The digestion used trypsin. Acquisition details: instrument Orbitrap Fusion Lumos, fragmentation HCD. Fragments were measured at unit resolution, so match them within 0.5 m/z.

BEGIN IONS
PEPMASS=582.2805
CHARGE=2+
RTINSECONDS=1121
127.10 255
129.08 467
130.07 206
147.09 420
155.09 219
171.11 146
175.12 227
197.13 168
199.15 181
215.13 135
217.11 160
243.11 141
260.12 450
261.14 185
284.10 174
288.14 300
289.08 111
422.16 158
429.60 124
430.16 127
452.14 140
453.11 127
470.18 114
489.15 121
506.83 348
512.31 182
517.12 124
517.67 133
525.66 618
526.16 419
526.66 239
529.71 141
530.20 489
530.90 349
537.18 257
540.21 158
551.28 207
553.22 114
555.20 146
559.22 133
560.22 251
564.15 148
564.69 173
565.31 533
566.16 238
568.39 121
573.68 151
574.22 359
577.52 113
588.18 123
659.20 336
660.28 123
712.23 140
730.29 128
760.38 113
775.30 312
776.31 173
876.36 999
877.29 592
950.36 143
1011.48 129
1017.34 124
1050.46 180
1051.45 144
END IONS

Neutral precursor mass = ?
A neutral mass of 1162.546 Da follows from (m/z − 1.00728) × 2.

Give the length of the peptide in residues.
Peptide length = 10 residues.

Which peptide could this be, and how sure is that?
LC(pam)TGHEYAAK [90%]

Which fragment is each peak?
129.08 [y1-H2O], 147.09 [y1], 260.12 [a2], 288.14 [b2], 452.14 [y4], 525.66 [y9²⁺], 565.31 [b5-H2O], 566.16 [b5-H2O 13C], 574.22 [parent-NH3²⁺], 712.23 [b6], 775.30 [y7], 776.31 [y7 13C], 876.36 [y8], 877.29 [y8 13C], 1017.34 [b9], 1050.46 [y9], 1051.45 [y9 13C]

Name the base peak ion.
The ion y8 accounts for m/z 876.36: the last 8 residues (TGHEYAAK), charge 1+.